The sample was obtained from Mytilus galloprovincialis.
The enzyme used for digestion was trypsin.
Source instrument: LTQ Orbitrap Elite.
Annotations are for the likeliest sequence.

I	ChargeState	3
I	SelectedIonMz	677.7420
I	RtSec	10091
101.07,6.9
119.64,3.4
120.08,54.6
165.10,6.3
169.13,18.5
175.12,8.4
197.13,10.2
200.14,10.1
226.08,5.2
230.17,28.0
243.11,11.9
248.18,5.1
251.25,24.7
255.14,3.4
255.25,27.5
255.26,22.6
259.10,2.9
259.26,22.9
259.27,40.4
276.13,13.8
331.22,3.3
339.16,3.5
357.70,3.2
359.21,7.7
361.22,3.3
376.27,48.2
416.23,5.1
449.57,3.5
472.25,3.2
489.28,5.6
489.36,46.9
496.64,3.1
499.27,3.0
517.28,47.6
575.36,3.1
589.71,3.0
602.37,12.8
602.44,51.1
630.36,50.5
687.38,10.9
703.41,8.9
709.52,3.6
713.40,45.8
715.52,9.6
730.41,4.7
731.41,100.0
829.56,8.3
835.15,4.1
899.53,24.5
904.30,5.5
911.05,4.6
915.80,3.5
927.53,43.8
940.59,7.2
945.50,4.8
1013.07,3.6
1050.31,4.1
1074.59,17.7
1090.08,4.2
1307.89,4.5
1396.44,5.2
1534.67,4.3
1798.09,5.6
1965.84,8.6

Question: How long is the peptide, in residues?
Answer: It contains 14 residues.

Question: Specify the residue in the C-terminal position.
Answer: That is lysine (K).

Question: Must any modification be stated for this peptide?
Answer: Yes, it is modified: a TMT 6/10/11-plex tag on the N-terminus and a TMT 6/10/11-plex tag on K14.

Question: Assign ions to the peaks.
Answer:
mz,ion
376.27,y1
489.36,y2
602.44,y3
715.52,y4
829.56,y5
359.21,b1
416.23,b2
517.28,b3
630.36,b4
731.41,b5
927.53,b7
1074.59,b8
940.59,y6-NH3
499.27,b3-H2O
713.40,b5-H2O
331.22,a1
489.28,a3
703.41,a5
899.53,a7
169.13,internal PV-CO
197.13,internal PV
243.11,internal QN
276.13,internal FQ
472.25,internal PVFQ
101.07,imm. Q
120.08,imm. F
230.17,tag ion

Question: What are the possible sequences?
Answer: [TMT6plex]-EGTITPVFQNILLK[TMT6plex] [0.99]

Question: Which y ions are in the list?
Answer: y1, y2, y3, y4 and y5.

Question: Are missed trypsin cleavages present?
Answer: No missed sites.

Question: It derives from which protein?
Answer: alpha-L-fucosidase (MGAL_10B060485, A0A8B6HR56), residues 588 to 601.